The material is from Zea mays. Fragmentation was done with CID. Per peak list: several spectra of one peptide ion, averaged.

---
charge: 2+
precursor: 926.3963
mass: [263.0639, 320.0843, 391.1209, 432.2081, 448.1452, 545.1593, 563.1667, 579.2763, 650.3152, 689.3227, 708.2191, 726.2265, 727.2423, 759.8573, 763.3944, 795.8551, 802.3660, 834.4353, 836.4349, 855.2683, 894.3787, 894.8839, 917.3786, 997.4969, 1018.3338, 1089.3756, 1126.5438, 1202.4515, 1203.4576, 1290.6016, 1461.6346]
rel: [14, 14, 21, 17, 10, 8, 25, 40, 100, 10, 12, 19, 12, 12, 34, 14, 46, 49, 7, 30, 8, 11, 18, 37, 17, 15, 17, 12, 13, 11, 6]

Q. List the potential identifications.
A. DM[Oxidation]GAGDYEYAIAFQER - very high

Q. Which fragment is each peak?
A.
263.0639 b2
320.0843 b3
391.1209 b4
432.2081 y3
448.1452 b5
545.1593 b6-H2O
563.1667 b6
579.2763 y4
650.3152 y5
708.2191 b7-H2O
726.2265 b7
727.2423 b7 M+1
763.3944 y6
834.4353 y7
855.2683 b8
894.3787 p-CH4SO 2+
894.8839 p-CH4SO 2+ M+1
917.3786 p-H2O 2+
997.4969 y8
1018.3338 b9
1089.3756 b10
1126.5438 y9
1202.4515 b11
1203.4576 b11 M+1
1461.6346 y12

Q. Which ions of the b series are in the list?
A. b2, b3, b4, b5, b6, b7, b8, b9, b10 and b11.

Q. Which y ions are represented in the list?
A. y3, y4, y5, y6, y7, y8, y9 and y12.

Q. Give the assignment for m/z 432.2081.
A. The ion y3 gives the peak at m/z 432.2081; it corresponds to the last 3 residues (QER), charge 1+.